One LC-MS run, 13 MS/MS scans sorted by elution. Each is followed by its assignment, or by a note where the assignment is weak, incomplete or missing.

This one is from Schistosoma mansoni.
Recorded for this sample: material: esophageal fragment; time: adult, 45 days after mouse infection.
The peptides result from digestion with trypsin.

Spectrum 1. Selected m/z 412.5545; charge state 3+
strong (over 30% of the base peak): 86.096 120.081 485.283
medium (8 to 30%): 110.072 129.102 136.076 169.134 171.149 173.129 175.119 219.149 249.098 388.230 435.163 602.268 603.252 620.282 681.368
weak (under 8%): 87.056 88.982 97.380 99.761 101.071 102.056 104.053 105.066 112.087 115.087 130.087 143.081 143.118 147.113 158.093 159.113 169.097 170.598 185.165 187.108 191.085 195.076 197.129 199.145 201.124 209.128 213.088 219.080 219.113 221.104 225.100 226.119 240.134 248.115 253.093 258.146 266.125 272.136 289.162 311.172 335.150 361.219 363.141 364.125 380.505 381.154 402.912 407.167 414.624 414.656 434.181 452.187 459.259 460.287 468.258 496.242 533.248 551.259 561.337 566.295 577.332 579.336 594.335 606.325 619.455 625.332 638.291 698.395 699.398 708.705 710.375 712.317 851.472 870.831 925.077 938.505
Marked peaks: y4 at 485.283, L/I immonium at 86.096, y1 at 175.119, H immonium at 110.072, y3 at 388.230, int(PV-CO) at 169.134, b6-H2O at 620.282, int(SI-CO) at 173.129, b4-NH3 at 435.163, b2-NH3 at 249.098, y2 at 289.162, b3-NH3 at 364.125, b4-H2O at 434.181, y2-NH3 at 272.136, b2-H2O at 248.115, int(PV) at 197.129, y4-NH3 at 468.258, b5 at 551.259, y1-NH3 at 158.093, b6 at 638.291, int(VS) at 187.108, b4 at 452.187, int(SI) at 201.124, b5-H2O at 533.248, int(VS-CO) at 159.113, int(HN[Deamidated]) at 253.093, b3-H2O at 363.141, b2 at 266.125, R-NH3 immonium at 112.087, int(PVN) at 311.172, b3 at 381.154, a1 at 101.071, int(AVS) at 258.146, N immonium at 87.056, int(AVS-H2O) at 240.134, int(VS-H2O) at 169.097, int(HN[Deamidated]-CO) at 225.100
Interpretation: QHN[Deamidated]AVSIPVNR - confident, 99%
Formula: C52H86N18O17
Backbone bonds with an ion: 9 of 10

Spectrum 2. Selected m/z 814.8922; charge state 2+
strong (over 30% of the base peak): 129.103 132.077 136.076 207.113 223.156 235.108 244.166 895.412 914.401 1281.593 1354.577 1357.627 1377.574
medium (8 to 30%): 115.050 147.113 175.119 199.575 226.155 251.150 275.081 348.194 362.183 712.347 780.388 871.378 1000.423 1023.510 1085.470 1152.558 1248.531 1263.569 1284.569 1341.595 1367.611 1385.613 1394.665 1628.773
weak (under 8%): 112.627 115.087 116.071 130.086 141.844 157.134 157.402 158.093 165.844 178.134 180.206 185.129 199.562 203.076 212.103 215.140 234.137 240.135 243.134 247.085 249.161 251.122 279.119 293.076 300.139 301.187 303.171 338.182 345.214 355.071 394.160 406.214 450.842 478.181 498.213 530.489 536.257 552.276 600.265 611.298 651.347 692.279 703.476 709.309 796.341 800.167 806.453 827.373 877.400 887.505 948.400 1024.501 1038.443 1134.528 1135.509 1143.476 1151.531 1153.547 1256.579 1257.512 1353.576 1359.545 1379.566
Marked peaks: y2 at 244.166, a12 at 1357.627, Y immonium at 136.076, b2 at 235.108, a2 at 207.113, y1-H2O at 129.103, y11 at 1281.593, y8 at 895.412, y10 at 1152.558, b12 at 1385.613, b12-H2O at 1367.611, y1 at 147.113, b11 at 1284.569, y12 at 1394.665, prec at 1628.773, y9 at 1023.510, y7 at 780.388, y2-H2O at 226.155, b3 at 348.194, b8 at 1000.423, int(LE-CO) at 215.140, y8-H2O at 877.400, y3 at 345.214, a11 at 1256.579, int(LE) at 243.134, int(AL) at 185.129, y1-NH3 at 130.086, int(AL-CO) at 157.134
Interpretation: YALEEKDEVANTPK with a sodium ion in place of a proton (+21.982 Da) (unlocalised) - fairly confident, 90%

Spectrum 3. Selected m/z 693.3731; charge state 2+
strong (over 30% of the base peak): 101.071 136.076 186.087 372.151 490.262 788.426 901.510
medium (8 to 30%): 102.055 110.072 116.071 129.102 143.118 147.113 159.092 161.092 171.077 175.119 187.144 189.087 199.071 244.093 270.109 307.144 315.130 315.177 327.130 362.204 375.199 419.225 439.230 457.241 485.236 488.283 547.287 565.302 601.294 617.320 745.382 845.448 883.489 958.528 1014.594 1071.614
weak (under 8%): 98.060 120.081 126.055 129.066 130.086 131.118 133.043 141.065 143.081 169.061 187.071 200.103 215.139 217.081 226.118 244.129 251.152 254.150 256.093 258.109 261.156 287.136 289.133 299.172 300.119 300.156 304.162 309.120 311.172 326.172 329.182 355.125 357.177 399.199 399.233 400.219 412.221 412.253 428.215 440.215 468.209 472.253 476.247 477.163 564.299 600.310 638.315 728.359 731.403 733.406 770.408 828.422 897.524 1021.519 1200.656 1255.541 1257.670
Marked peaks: y9 at 901.510, y8 at 788.426, a1 at 101.071, b4 at 372.151, b2 at 186.087, y5 at 490.262, y11 at 1071.614, a5 at 457.241, b3 at 315.130, y4 at 419.225, y1-H2O at 129.102, E immonium at 102.055, int(GEG) at 244.093, y1 at 147.113, y6-NH3 at 601.294, b5 at 485.236, y10 at 1014.594, y3 at 362.204, int(GLQ) at 299.172, y1-NH3 at 130.086, int(GE) at 187.071, y2 at 261.156, y7 at 731.403, b1 at 129.066, a3 at 287.136, y6-H2O at 600.310, y13 at 1257.670, y12 at 1200.656, int(EGI) at 300.156, int(IGLQ) at 412.253, int(GEGI) at 357.177, int(GE-H2O) at 169.061, y8-H2O at 770.408, y5-H2O at 472.253, int(QA) at 200.103, y2-NH3 at 244.129
Interpretation: [Carbamidomethyl]-AGEGIIGLQAGTNK - fairly confident, 85%; another sequence or form - doubtful, 15%
Formula: C58H100N18O21
Backbone bonds with an ion: 12 of 13

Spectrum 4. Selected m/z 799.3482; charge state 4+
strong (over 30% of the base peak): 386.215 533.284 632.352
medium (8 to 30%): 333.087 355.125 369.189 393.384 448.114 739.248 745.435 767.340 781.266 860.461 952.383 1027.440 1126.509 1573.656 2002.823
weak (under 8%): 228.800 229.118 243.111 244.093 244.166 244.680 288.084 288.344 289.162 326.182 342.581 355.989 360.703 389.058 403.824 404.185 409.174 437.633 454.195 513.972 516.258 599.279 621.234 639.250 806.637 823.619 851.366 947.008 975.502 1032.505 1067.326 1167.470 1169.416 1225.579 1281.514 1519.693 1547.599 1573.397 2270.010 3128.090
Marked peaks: y6 at 632.352, y5 at 533.284, y4 at 386.215, int(C[Carbamidomethyl]GDD) at 448.114, y7 at 745.435, y4-NH3 at 369.189, y8 at 860.461, int(C[Carbamidomethyl]GD) at 333.087, b19++ at 952.383, b20 at 2002.823, int(NE) at 244.093, b4-NH3 at 454.195, b10 at 1167.470, y3 at 289.162, b7 at 851.366, b13 at 1547.599, b11 at 1281.514, y10 at 1032.505, int(GDD) at 288.084, b2 at 229.118, b5 at 599.279, int(NQ) at 243.111, y5-NH3 at 516.258
Interpretation: DLNQQHN[Deamidated]SNDNEHGGAGGGVC[Carbamidomethyl]GDDIVFPGGR - fairly confident, 85%; DLNQQHNSN[Deamidated]DNEHGGAGGGVC[Carbamidomethyl]GDDIVFPGGR - doubtful, 5%
The peaks do not settle the modification site.
Formula: C128H192N44O51S
Backbone bonds with an ion: 15 of 30

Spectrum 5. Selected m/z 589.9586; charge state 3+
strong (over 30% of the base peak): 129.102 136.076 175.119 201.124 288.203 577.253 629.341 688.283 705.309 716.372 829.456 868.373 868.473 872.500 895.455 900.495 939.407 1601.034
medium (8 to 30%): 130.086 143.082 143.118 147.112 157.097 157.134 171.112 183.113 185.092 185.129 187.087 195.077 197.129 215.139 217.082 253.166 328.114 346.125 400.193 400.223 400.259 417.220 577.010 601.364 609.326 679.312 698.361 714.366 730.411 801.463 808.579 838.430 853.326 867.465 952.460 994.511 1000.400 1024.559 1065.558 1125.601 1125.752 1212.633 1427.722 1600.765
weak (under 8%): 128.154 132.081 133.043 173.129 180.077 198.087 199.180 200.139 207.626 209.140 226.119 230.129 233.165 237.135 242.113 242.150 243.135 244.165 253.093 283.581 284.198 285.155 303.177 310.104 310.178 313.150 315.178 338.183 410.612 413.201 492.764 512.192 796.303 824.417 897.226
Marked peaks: Y immonium at 136.076, b8 at 900.495, b6 at 716.372, y6 at 868.373, y4 at 577.253, y1 at 175.119, a8 at 872.500, y5 at 705.309, b5 at 629.341, b7 at 829.456, y7 at 939.407, y5-NH3 at 688.283, a7 at 801.463, b6-H2O at 698.361, y3-NH3 at 400.193, b2-NH3 at 253.166, y3 at 417.220, C(cam) immonium at 133.043, b5++ at 315.178, y2 at 303.177
Interpretation: IRPFDSLAYQC[Carbamidomethyl]NQR - confident, 99%
Formula: C76H118N24O23S
Backbone bonds with an ion: 9 of 13

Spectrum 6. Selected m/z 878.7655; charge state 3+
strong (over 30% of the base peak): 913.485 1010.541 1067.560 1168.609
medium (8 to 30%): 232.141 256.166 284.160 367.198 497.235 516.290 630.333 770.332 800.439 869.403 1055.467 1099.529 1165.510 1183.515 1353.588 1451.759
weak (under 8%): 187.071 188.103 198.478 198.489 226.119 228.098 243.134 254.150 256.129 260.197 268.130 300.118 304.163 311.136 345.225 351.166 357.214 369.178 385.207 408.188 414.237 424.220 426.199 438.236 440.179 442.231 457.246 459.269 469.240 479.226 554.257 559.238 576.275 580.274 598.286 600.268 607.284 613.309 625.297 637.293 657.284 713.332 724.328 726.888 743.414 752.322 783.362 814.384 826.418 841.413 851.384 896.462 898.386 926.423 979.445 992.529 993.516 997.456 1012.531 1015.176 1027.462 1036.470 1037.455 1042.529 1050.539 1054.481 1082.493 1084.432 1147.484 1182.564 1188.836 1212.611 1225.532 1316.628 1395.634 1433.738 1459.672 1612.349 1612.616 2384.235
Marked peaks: y10 at 1010.541, y11 at 1067.560, y9 at 913.485, y12 at 1168.609, b14 at 1183.515, y6 at 630.333, y8 at 800.439, b14-H2O at 1165.510, int(P[Oxidation]GL) at 284.160, y2 at 232.141, y15 at 1451.759, y5 at 516.290, b6 at 497.235, b16 at 1353.588, b12 at 997.456, y10-NH3 at 993.516, int(P[Oxidation]GLT) at 385.207, y7 at 743.414, b8 at 625.297, int(P[Oxidation]GLTG) at 442.231, int(P[Oxidation]GPTG) at 426.199, int(P[Oxidation]GPT) at 369.178, b6-H2O at 479.226, y11-NH3 at 1050.539, b12-H2O at 979.445, b11 at 898.386, int(GE) at 187.071, int(P[Oxidation]GP) at 268.130, y9-NH3 at 896.462, y6-NH3 at 613.309, a6 at 469.240, b13 at 1054.481, b8-H2O at 607.284, int(GPT) at 256.129, b13-H2O at 1036.470, b10 at 783.362, y15-H2O at 1433.738, y9++ at 457.246, int(GEP[Oxidation]) at 300.118, b7 at 554.257, y3 at 345.225, y4 at 459.269
Interpretation: GAP[Oxidation]GPTGATGDVGEP[Oxidation]GLTGPP[Oxidation]GLNGNIGR - tentative, 50%; GAPGP[Oxidation]TGATGDVGEP[Oxidation]GLTGPP[Oxidation]GLNGNIGR - doubtful, 20%; another sequence or form - doubtful, 30%
The peaks do not settle the modification site.

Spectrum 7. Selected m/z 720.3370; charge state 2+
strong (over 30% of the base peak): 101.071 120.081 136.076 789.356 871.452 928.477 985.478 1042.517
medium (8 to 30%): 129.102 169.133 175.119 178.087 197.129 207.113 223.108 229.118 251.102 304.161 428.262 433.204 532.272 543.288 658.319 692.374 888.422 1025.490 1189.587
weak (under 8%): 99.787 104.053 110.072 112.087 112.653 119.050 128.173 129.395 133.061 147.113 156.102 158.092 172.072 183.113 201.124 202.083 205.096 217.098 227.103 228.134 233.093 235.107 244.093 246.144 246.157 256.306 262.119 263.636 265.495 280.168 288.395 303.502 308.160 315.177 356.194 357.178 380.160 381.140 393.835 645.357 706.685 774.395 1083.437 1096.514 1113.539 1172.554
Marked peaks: y8 at 928.477, F immonium at 120.081, y7 at 871.452, Y immonium at 136.076, y9 at 1042.517, y1 at 175.119, y2 at 304.161, y4 at 532.272, a2 at 223.108, y9-NH3 at 1025.490, y3 at 433.204, int(SF-CO) at 207.113, int(VE) at 229.118, y10 at 1189.587, b2 at 251.102, y5 at 645.357, int(VE-CO) at 201.124, y10-NH3 at 1172.554, int(FN) at 262.119, y6 at 774.395, b2-H2O at 233.093, int(SF) at 235.107, y1-NH3 at 158.092, int(SF-H2O) at 217.098, int(PE) at 227.103, int(NG) at 172.072, b3-H2O at 380.160, R-NH3 immonium at 112.087
Interpretation: YSFNGPEIVEER - fairly confident, 90%
Formula: C64H94N16O22
Backbone bonds with an ion: 10 of 11

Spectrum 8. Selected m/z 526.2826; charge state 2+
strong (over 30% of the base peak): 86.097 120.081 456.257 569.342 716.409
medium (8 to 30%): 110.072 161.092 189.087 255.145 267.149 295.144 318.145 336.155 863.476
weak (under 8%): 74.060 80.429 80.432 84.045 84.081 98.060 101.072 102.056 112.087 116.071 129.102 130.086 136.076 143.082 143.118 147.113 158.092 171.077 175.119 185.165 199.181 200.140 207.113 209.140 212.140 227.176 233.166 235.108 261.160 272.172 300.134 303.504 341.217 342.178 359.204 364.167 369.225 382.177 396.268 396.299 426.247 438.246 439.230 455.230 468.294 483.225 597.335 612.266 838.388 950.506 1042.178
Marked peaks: F immonium at 120.081, y7 at 716.409, L/I immonium at 86.097, y8 at 863.476, b3-H2O at 318.145, a2 at 161.092, b3 at 336.155, b2 at 189.087, y1 at 175.119, a1 at 74.060, int(SF-CO) at 207.113, int(FL-CO) at 233.166, b2-H2O at 171.077, int(SF) at 235.108, y1-NH3 at 158.092, y9 at 950.506, int(FL) at 261.160, R-NH3 immonium at 112.087
Interpretation: TSFLTGVNGR - tentative, 40%; another sequence or form - tentative, 60%

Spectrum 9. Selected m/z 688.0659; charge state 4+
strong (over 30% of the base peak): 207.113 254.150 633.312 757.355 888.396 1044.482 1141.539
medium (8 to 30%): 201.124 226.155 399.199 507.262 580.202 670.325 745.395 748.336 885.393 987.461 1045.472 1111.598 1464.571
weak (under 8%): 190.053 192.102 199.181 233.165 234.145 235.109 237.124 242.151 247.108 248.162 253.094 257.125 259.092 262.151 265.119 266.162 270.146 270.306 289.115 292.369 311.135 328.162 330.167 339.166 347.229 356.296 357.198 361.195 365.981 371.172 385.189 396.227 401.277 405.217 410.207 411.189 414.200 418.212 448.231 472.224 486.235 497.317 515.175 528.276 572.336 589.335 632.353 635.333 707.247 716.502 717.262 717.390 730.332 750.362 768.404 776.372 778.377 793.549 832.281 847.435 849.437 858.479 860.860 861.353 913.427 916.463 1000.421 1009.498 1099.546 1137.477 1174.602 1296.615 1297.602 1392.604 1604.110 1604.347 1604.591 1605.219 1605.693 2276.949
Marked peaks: y5 at 633.312, b3-H2O at 254.150, y6 at 748.336, y12 at 1464.571, b2 at 201.124, y7 at 885.393, int(PDDHD) at 580.202, y8 at 1000.421, int(AQQ) at 328.162, y9 at 1137.477, b9 at 916.463, int(GAQ) at 257.125, y15++ at 860.860, y6-H2O at 730.332, b5 at 528.276, y2 at 361.195, int(IGA) at 242.151, int(PDDHDH) at 717.262, y3 at 448.231
Interpretation: TVAQQLGSMIGAQPDDHDHN[Deamidated]GQSWR - confident, 99%
Formula: C114H173N37O41S
Backbone bonds with an ion: 12 of 24

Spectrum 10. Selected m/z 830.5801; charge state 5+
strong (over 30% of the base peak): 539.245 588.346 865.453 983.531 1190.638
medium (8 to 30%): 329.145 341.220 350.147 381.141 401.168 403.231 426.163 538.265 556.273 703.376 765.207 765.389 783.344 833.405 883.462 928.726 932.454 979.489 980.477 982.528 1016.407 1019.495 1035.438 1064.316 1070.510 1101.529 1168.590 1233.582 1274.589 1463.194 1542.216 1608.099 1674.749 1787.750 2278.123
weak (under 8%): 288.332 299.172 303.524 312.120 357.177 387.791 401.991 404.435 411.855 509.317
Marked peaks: b5-NH3 at 539.245, y5 at 588.346, b8-NH3 at 865.453, b4-NH3 at 426.163, y8 at 932.454, int(PDH) at 350.147, b9-NH3 at 980.477, b9-H2O at 979.489, y3 at 403.231, b5-H2O at 538.265, y30-NH3++ at 1674.749, y11 at 1274.589, b7-H2O at 765.389, b5 at 556.273, int(NLL) at 341.220, b3 at 329.145, y6 at 703.376, int(DLGD) at 401.168, int(ANL) at 299.172, b3-NH3 at 312.120
Interpretation: QEANLLNVDLGDPNDKDC[Carbamidomethyl]DGIPDHIDNDLDNDGKIDR as its M+1 isotope - doubtful, 30%; QEANLLNVDLGDPN[Deamidated]DKDC[Carbamidomethyl]DGIPDHIDNDLDNDGKIDR - doubtful, 20%; another sequence or form - tentative, 50%

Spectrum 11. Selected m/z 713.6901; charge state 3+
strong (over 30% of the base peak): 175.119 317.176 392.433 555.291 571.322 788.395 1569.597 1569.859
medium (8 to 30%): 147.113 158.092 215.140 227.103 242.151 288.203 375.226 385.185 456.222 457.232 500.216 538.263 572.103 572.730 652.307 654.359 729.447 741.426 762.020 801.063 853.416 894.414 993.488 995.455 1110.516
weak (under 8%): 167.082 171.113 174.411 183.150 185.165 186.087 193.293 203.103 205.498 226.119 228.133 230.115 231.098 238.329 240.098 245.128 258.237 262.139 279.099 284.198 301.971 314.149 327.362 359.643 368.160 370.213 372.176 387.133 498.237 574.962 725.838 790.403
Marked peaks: y1 at 175.119, b6 at 555.291, y8 at 995.455, a2 at 158.092, y7 at 894.414, y5 at 652.307, b5 at 456.222, b7 at 654.359, b4 at 385.185, y4 at 538.263, int(AAV) at 242.151, b3 at 314.149, y8++ at 498.237, y3++ at 226.119, b4-NH3 at 368.160, b2 at 186.087
Interpretation: [Carbamidomethyl]-GAQAAVVVYDITNQNSFER - leaning, 75%; another sequence or form - doubtful, 25%

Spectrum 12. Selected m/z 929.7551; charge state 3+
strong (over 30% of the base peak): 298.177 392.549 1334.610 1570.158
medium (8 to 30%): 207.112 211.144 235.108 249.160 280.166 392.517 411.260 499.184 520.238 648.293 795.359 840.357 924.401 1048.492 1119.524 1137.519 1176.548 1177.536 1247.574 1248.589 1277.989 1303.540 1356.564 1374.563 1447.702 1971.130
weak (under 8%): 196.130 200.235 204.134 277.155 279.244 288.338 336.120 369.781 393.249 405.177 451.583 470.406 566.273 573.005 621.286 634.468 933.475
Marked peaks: int(PLS) at 298.177, int(PLS-H2O) at 280.166, a2 at 249.160, y7 at 795.359, y5 at 520.238, b10-H2O at 1119.524, y11 at 1303.540, b10 at 1137.519, y12-H2O at 1356.564, y12 at 1374.563, y8 at 924.401, y6 at 648.293, b7 at 840.357, int(N[Deamidated]GY) at 336.120, int(EFQ) at 405.177, y2 at 204.134, b2 at 277.155
Interpretation: YIN[Deamidated]GYPMPLSYLADTYEFQSDNGK - fairly confident, 90%
Formula: C127H179N27O42S
Backbone bonds with an ion: 10 of 23

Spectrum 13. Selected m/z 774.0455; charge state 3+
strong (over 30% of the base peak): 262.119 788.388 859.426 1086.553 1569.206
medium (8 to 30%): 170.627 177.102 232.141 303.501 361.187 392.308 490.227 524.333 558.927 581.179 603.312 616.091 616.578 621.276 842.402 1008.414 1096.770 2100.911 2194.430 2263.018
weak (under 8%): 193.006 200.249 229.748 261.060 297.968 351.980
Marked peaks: y8 at 859.426, b2 at 262.119, y10 at 1086.553, y7 at 788.388, b3 at 361.187, b9 at 1008.414, y5 at 603.312, a1 at 177.102, y2 at 232.141, y4 at 490.227, y8-NH3 at 842.402, b5 at 621.276
Interpretation: [Carbamidomethyl]-FGVMEADNSLLNIANAIEEGR - leaning, 70%; another sequence or form - doubtful, 30%